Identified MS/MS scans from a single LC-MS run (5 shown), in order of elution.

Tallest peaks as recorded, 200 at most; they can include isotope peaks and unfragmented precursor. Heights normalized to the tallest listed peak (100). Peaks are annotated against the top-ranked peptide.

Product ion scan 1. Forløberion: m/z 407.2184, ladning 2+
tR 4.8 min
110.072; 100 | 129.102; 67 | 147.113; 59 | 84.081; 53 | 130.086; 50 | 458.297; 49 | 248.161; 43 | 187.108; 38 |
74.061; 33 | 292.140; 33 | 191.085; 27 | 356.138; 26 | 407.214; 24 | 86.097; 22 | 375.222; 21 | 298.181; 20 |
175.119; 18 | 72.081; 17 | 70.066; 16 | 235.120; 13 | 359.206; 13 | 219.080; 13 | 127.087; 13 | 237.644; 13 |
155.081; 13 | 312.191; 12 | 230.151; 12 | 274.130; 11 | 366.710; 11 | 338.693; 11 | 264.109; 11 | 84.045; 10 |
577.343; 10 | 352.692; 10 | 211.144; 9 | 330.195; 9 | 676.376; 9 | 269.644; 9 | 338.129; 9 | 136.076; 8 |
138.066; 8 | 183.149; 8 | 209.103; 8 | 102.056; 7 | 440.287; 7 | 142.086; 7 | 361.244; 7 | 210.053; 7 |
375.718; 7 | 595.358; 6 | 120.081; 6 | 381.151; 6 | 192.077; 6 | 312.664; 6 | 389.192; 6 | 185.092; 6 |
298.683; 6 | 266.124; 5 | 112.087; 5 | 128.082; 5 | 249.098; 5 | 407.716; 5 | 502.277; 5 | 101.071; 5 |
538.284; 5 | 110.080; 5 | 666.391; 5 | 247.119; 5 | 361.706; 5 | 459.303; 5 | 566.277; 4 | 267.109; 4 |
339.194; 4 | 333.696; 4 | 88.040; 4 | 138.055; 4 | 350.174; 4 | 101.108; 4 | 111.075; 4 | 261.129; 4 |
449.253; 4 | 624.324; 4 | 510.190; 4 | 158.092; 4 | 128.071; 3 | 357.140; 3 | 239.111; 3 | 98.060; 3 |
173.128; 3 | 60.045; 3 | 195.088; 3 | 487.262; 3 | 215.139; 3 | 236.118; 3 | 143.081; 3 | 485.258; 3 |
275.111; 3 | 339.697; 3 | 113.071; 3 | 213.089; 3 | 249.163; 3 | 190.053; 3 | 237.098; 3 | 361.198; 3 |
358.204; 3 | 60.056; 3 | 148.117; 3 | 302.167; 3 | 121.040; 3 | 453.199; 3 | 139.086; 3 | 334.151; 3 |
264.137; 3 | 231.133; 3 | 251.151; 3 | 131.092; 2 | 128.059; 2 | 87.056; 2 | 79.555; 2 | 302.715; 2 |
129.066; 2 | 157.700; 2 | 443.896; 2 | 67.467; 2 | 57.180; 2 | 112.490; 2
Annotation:
m/z 147.113: y1
m/z 248.161: y2
m/z 361.244: y3
m/z 458.297: y4
m/z 595.358: y5
m/z 298.181: y5++
m/z 666.391: y6
m/z 333.696: y6++
m/z 219.080: b2
m/z 356.138: b3
m/z 453.199: b4
m/z 566.277: b5
m/z 129.102: y1-H2O
m/z 130.086: y1-NH3
m/z 230.151: y2-H2O
m/z 231.133: y2-NH3
m/z 440.287: y4-H2O
m/z 577.343: y5-H2O
m/z 155.081: b2-CH4SO
m/z 292.140: b3-CH4SO
m/z 338.129: b3-H2O
m/z 389.192: b4-CH4SO
m/z 502.277: b5-CH4SO
m/z 191.085: a2
m/z 538.284: a5
m/z 375.222: precursor-CH4SO++
m/z 183.149: internal-PL-CO
m/z 209.103: internal-AH
m/z 211.144: internal-PL
m/z 215.139: internal-LT
m/z 235.120: internal-HP
m/z 312.191: internal-PLT
m/z 449.253: internal-HPLT
m/z 70.066: imm(P)
m/z 74.061: imm(T)
m/z 84.081: imm(K-NH3)
m/z 86.097: imm(L/I)
m/z 101.108: imm(K)
m/z 110.072: imm(H)
m/z 111.075: imm(H) iso1
m/z 148.117: y1 iso1
m/z 249.163: y2 iso1
m/z 298.683: y5++ iso1
m/z 357.140: b3 iso1
m/z 459.303: y4 iso1
Ranked matches:
  M(+15.99)AHPLTK (prob. 99%)
Theoretical neutral mass: 812.4215 Da | Share of listed intensity explained: 63% | Bond coverage: 6 of 6 | Neutral mass: 812.422 Da | Residues whose order the peaks leave open: none

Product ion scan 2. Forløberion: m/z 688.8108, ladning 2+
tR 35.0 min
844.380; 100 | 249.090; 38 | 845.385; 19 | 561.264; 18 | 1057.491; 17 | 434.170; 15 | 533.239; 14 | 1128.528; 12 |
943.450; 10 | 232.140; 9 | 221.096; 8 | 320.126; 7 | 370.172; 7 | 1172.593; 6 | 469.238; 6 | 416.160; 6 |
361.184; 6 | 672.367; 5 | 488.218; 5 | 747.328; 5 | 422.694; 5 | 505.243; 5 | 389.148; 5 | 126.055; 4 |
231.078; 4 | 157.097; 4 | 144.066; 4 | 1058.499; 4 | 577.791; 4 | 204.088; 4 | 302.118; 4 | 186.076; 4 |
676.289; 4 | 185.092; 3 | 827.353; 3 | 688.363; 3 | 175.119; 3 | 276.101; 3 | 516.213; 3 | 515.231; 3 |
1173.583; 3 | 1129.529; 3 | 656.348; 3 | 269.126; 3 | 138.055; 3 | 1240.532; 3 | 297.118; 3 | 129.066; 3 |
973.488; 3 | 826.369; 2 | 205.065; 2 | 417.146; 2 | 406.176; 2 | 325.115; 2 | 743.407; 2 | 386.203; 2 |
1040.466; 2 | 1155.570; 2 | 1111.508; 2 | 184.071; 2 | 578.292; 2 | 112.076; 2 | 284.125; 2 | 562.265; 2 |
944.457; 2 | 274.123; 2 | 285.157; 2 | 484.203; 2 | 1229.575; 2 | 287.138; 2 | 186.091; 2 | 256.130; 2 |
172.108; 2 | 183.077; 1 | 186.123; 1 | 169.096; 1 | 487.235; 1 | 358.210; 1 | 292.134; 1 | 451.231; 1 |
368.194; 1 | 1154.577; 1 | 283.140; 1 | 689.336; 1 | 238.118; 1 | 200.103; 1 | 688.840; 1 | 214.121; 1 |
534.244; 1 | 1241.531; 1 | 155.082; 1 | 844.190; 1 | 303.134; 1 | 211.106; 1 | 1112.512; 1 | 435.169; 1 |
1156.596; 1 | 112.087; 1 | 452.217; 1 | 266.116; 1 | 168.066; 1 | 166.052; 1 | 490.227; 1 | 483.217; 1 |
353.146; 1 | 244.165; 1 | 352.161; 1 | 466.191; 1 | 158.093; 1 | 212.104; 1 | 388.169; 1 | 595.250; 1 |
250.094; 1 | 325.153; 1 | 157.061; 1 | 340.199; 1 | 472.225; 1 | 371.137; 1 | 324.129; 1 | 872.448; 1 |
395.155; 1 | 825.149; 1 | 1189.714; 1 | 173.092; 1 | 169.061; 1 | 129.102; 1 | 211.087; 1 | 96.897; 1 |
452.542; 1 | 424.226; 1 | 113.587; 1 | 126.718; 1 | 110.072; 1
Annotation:
m/z 175.119: y1
m/z 232.140: y2
m/z 361.184: y3
m/z 490.227: y4
m/z 561.264: y5
m/z 676.289: y6
m/z 747.328: y7
m/z 844.380: y8
m/z 422.694: y8++
m/z 943.450: y9
m/z 472.225: y9++
m/z 1057.491: y10
m/z 1128.528: y11
m/z 1229.575: y12
m/z 249.090: b2
m/z 320.126: b3
m/z 434.170: b4
m/z 533.239: b5
m/z 158.093: y1-NH3
m/z 826.369: y8-H2O
m/z 827.353: y8-NH3
m/z 1040.466: y10-NH3
m/z 1111.508: y11-NH3
m/z 185.092: b2-CH4SO
m/z 231.078: b2-H2O
m/z 256.130: b3-CH4SO
m/z 302.118: b3-H2O
m/z 370.172: b4-CH4SO
m/z 416.160: b4-H2O
m/z 417.146: b4-NH3
m/z 469.238: b5-CH4SO
m/z 515.231: b5-H2O
m/z 516.213: b5-NH3
m/z 221.096: a2
m/z 292.134: a3
m/z 406.176: a4
m/z 505.243: a5
m/z 155.082: internal-TA-H2O
m/z 169.096: internal-PA
m/z 173.092: internal-TA
m/z 186.123: internal-NV-CO
m/z 214.121: internal-NV
m/z 284.125: internal-PAD
m/z 285.157: internal-ANV
m/z 386.203: internal-TANV
m/z 484.203: internal-PADAE
m/z 112.087: imm(R-NH3)
m/z 250.094: b2 iso1
m/z 435.169: b4 iso1
m/z 534.244: b5 iso1
m/z 562.265: y5 iso1
m/z 845.385: y8 iso1
m/z 944.457: y9 iso1
m/z 1058.499: y10 iso1
m/z 1112.512: y11-NH3 iso1
m/z 1129.529: y11 iso1
Ranked matches:
  M(+15.99)TANVPADAEEGR (prob. 99%)
Theoretical neutral mass: 1375.6038 Da | Share of listed intensity explained: 73% | Bond coverage: 12 of 12 | Neutral mass: 1375.607 Da | Residues whose order the peaks leave open: none

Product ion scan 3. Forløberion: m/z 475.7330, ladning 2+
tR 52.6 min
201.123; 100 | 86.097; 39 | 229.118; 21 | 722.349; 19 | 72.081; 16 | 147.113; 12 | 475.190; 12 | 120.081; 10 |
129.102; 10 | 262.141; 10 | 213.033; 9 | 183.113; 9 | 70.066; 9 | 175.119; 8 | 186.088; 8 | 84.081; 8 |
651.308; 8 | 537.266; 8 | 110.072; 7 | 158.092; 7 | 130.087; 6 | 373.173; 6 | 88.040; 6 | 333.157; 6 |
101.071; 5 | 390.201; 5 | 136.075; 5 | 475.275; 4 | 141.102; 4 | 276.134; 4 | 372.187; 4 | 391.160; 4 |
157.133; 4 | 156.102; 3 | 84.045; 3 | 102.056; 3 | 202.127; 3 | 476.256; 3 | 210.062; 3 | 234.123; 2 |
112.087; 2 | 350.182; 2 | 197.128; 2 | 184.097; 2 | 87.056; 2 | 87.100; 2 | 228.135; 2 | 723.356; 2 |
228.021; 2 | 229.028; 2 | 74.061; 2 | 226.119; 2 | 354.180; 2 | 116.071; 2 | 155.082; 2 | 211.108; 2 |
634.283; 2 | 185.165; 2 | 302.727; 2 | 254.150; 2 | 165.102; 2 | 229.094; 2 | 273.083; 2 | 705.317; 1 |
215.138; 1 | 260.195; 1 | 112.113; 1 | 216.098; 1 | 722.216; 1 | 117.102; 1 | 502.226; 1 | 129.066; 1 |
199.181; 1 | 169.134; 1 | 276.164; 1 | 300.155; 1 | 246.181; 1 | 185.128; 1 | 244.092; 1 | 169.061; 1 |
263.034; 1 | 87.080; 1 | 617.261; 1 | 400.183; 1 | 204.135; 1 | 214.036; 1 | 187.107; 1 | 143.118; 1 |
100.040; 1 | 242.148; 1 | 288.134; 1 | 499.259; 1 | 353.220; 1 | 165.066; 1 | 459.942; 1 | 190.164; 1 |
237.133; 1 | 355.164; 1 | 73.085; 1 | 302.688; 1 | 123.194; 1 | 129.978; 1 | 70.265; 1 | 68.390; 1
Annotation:
m/z 147.113: y1
m/z 262.141: y2
m/z 390.201: y3
m/z 537.266: y4
m/z 651.308: y5
m/z 722.349: y6
m/z 229.118: b2
m/z 300.155: b3
m/z 129.102: y1-H2O
m/z 130.087: y1-NH3
m/z 372.187: y3-H2O
m/z 373.173: y3-NH3
m/z 634.283: y5-NH3
m/z 705.317: y6-NH3
m/z 211.108: b2-H2O
m/z 88.040: a1
m/z 201.123: a2
m/z 157.133: internal-LA-CO
m/z 158.092: internal-AN-CO
m/z 185.128: internal-LA
m/z 186.088: internal-AN
m/z 216.098: internal-QD-CO
m/z 244.092: internal-QD
m/z 276.134: internal-FQ
m/z 333.157: internal-ANF
m/z 391.160: internal-FQD
m/z 84.045: imm(Q-NH3)
m/z 84.081: imm(K-NH3)
m/z 86.097: imm(L/I)
m/z 87.056: imm(N)
m/z 101.071: imm(Q)
m/z 120.081: imm(F)
m/z 87.100: imm(L/I) iso1
m/z 202.127: a2 iso1
m/z 723.356: y6 iso1
Ranked matches:
  DLANFQDK (prob. 99%)
Theoretical neutral mass: 949.4505 Da | Share of listed intensity explained: 66% | Bond coverage: 6 of 7 | Neutral mass: 949.451 Da | Residues whose order the peaks leave open: D1-L2

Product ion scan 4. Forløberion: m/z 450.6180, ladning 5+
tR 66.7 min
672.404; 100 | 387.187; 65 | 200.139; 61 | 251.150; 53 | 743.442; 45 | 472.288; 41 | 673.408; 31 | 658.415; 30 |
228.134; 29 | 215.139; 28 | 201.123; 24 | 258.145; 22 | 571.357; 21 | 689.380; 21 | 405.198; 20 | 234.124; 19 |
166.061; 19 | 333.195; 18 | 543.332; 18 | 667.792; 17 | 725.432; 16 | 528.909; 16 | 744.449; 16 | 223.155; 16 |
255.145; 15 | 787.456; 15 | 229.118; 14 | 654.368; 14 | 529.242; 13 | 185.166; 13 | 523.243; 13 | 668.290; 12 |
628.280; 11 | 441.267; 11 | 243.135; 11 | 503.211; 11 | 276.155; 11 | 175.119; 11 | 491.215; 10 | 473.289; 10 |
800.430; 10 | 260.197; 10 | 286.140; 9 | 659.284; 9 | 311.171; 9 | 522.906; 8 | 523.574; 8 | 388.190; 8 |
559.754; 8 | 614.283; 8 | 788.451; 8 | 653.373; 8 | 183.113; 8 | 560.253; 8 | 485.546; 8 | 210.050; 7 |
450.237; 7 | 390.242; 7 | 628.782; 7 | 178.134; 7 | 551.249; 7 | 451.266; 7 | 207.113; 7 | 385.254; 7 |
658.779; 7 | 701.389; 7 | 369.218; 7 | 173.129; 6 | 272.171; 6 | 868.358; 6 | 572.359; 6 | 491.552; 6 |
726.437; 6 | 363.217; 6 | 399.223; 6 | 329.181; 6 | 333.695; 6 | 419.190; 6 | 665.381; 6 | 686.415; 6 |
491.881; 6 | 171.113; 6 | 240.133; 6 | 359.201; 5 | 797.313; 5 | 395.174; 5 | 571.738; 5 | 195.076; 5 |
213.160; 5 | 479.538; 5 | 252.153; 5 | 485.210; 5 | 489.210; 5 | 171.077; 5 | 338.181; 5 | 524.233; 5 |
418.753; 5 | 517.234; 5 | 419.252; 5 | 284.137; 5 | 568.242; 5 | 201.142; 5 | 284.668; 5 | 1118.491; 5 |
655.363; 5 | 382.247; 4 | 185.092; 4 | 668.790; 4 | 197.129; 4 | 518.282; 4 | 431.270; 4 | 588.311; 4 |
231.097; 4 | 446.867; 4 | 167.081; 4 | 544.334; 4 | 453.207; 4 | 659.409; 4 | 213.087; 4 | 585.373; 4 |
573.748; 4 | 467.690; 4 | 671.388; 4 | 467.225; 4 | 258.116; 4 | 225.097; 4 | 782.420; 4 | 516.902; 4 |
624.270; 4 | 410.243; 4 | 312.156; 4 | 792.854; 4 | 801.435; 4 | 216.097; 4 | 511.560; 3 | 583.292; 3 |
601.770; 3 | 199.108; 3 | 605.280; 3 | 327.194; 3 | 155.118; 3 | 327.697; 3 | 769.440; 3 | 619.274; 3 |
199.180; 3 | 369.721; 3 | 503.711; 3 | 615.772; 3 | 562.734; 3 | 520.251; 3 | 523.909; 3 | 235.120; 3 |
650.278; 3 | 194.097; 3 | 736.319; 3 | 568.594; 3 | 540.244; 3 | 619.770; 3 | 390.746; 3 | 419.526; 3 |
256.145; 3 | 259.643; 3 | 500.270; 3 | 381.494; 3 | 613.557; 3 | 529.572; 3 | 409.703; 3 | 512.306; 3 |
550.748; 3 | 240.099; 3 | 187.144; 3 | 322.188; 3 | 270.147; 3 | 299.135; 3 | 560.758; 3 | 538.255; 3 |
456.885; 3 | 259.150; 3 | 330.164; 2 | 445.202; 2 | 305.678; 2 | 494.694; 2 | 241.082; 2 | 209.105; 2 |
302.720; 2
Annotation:
m/z 276.155: y2
m/z 405.198: y3
m/z 518.282: y4
m/z 259.643: y4++
m/z 251.150: b2
m/z 338.181: b3
m/z 524.233: b10++
m/z 1118.491: b11
m/z 559.754: b11++
m/z 628.280: b12++
m/z 419.190: b12+++
m/z 456.885: b13+++
m/z 792.854: b15++
m/z 528.909: b15+++
m/z 258.145: y2-H2O
m/z 387.187: y3-H2O
m/z 194.097: y3-H2O++
m/z 500.270: y4-H2O
m/z 550.748: b11-H2O++
m/z 619.274: b12-H2O++
m/z 223.155: a2
m/z 312.156: internal-LTD-H2O
m/z 322.188: internal-AHL
m/z 330.164: internal-LTD
m/z 467.225: internal-HLTD
m/z 252.153: b2 iso1
m/z 259.150: y2-H2O iso1
m/z 388.190: y3-H2O iso1
m/z 419.526: b12+++ iso1
m/z 529.242: b15+++ iso1
m/z 529.572: b15+++ iso2
m/z 560.253: b11++ iso1
m/z 560.758: b11++ iso2
m/z 628.782: b12++ iso1
Ranked matches:
  LHSTAGNHNDAHLTDFIEEK (prob. 90%)
Theoretical neutral mass: 2248.0509 Da | Share of listed intensity explained: 20% | Bond coverage: 10 of 19 | Neutral mass: 2248.054 Da | Residues whose order the peaks leave open: L1-H2, T4-D10, T14-D15, E19-K20

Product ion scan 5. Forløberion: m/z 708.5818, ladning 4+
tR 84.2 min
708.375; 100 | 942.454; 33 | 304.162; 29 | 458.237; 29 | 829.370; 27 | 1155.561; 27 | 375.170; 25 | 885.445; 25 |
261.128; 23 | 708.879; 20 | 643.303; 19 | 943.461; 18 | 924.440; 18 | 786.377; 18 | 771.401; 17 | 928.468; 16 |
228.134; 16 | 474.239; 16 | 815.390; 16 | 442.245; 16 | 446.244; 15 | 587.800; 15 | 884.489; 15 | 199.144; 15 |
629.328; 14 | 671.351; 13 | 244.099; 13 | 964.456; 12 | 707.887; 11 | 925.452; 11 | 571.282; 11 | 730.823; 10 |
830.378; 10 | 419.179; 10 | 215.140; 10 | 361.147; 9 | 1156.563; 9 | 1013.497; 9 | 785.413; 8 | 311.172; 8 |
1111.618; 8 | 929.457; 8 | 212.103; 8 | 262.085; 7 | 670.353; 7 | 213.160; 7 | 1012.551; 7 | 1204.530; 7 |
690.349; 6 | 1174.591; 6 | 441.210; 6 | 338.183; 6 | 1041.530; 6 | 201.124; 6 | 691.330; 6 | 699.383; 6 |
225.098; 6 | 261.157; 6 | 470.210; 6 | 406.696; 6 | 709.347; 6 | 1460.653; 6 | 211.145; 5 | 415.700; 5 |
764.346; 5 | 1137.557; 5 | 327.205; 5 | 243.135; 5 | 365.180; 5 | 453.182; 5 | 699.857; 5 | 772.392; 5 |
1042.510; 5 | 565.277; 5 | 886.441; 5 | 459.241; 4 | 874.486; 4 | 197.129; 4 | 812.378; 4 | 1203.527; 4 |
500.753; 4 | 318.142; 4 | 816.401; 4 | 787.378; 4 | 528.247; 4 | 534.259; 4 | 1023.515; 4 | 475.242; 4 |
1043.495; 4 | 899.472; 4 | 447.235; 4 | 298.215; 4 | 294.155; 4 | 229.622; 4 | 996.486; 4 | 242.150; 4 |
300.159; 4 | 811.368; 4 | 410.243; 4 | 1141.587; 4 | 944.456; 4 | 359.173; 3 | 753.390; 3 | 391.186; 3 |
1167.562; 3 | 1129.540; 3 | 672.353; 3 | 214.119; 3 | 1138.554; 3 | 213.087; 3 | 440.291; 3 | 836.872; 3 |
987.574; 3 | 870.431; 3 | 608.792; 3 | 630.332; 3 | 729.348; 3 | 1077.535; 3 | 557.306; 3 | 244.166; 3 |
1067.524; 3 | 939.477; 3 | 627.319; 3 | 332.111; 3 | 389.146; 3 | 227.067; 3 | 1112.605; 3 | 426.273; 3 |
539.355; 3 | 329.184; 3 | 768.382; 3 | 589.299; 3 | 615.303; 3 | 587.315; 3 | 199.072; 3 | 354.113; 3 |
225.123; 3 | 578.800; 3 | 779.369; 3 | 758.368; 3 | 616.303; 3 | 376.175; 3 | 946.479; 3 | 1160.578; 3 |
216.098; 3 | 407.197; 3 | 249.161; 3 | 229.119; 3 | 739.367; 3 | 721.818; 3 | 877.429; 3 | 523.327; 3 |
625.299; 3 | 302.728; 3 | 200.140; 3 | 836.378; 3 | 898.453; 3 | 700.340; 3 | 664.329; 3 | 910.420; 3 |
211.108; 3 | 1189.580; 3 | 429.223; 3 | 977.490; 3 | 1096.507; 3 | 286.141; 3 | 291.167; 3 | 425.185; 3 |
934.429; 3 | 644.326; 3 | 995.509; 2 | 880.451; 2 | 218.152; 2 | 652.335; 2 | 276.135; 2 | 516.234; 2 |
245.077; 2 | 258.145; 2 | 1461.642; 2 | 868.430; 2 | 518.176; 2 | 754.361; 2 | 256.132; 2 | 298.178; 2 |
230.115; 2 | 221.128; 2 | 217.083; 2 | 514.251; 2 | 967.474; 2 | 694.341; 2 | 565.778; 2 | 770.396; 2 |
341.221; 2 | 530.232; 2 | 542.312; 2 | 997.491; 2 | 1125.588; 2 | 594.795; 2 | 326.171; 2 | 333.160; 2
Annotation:
m/z 304.162: y2
m/z 458.237: y4
m/z 229.622: y4++
m/z 557.306: y5
m/z 671.351: y6
m/z 786.377: y7
m/z 885.445: y8
m/z 1013.497: y9
m/z 1160.578: y10
m/z 225.098: b2
m/z 419.179: b4
m/z 516.234: b5
m/z 615.303: b6
m/z 729.348: b7
m/z 365.180: b7++
m/z 415.700: b8++
m/z 500.753: b10++
m/z 1129.540: b11
m/z 565.277: b11++
m/z 608.792: b12++
m/z 1460.653: b14
m/z 730.823: b14++
m/z 836.378: b16++
m/z 441.210: y4-NH3
m/z 868.430: y8-NH3
m/z 995.509: y9-H2O
m/z 996.486: y9-NH3
m/z 812.378: b8-H2O
m/z 406.696: b8-H2O++
m/z 721.818: b14-H2O++
m/z 391.186: a4
m/z 300.159: internal-LGE
m/z 311.172: internal-PVN
m/z 329.184: internal-NTL
m/z 332.111: internal-SED
m/z 359.173: internal-PNF
m/z 407.197: b8-H2O++ iso1
m/z 459.241: y4 iso1
m/z 565.778: b11++ iso1
m/z 672.353: y6 iso1
m/z 787.378: y7 iso1
m/z 836.872: b16++ iso1
m/z 997.491: y9-NH3 iso1
Ranked matches:
  SHGHPVNTLGESEDPNFQVDNVPGER (prob. 99%)
Theoretical neutral mass: 2830.2907 Da | Share of listed intensity explained: 21% | Bond coverage: 18 of 25 | Neutral mass: 2830.298 Da | Residues whose order the peaks leave open: S1-H2, G3-H4, L9-G10, E13-D14, P15-N16, P23-G24, E25-R26

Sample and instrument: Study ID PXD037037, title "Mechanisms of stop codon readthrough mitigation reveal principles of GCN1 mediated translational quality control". The study covers Caenorhabditis elegans and Homo sapiens. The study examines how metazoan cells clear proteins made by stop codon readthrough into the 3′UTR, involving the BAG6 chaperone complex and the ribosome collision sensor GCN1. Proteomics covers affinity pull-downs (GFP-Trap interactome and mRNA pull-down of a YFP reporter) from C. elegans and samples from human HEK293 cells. The digest was prepared with trypsin. MS instrument: Q Exactive HF | fragmentation: HCD.